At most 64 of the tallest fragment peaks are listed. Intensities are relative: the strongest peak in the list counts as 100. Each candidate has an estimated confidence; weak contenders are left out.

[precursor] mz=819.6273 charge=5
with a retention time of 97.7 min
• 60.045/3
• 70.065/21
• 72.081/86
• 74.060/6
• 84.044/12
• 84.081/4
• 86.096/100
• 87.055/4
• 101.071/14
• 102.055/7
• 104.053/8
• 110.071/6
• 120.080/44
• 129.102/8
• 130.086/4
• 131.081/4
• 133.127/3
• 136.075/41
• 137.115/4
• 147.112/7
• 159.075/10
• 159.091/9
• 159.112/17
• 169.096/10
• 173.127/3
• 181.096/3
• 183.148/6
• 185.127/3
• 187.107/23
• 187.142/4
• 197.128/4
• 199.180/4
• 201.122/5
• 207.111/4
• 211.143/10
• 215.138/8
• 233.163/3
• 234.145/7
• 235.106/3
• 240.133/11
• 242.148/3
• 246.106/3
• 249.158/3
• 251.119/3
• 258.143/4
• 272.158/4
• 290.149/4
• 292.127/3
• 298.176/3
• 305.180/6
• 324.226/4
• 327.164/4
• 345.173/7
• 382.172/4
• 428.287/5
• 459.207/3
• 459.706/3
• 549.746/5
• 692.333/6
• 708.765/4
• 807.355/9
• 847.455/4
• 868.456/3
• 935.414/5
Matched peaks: 147.112 = y1 +K, 74.060 = y1^2, 234.145 = y2 +S, 305.180 = y3 +A, 692.333 = y6 +SNW, 807.355 = y7 +D, 935.414 = y8 +Q, 549.746 = y9^2 +Y, 187.107 = b2 +VS, 258.143 = b3 +A, 345.173 = b4 +S, 129.102 = y1-18, 130.086 = y1-17, 459.207 = y8-18^2, 169.096 = b2-18, 240.133 = b3-18, 327.164 = b4-18, 159.112 = a2, 131.081 = internal-SA-28, 159.075 = internal-SA, 173.127 = internal-VT-28, 183.148 = internal-PL-28, 187.142 = internal-TL-28, 197.128 = internal-PV, 201.122 = internal-VT, 211.143 = internal-PL, 215.138 = internal-TL, 246.106 = internal-SAS, 292.127 = internal-YQ, 298.176 = internal-SPL, 324.226 = internal-PLL, 60.045 = Imm-S, 70.065 = Imm-P, 72.081 = Imm-V, 84.044 = Imm-E-18, 84.081 = Imm-K-17, 86.096 = Imm-L/I, 87.055 = Imm-N, 101.071 = Imm-Q, 102.055 = Imm-E, 104.053 = Imm-M, 110.071 = Imm-H, 120.080 = Imm-F, 136.075 = Imm-Y, 159.091 = Imm-W, 459.706 = y8-18^2 isotope
Suggested sequence: VSASPLLYTLIEKTMQNVKHPVTGQFLYQDSNWASK [90%]
Elemental formula: C186H289N47O55S; Calculated mass: 4093.0983 Da; Share of listed intensity explained: 90%; Backbone bonds with an ion: 10 of 35; From protein: Transferrin receptor protein 1 (TFRC, P02786); Species: Homo sapiens; Order not fixed by the main ion series: V1-S2, P5-L27, S31-W33

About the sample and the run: Source organism: Homo sapiens. Protease: trypsin. Fragment ions were generated by HCD.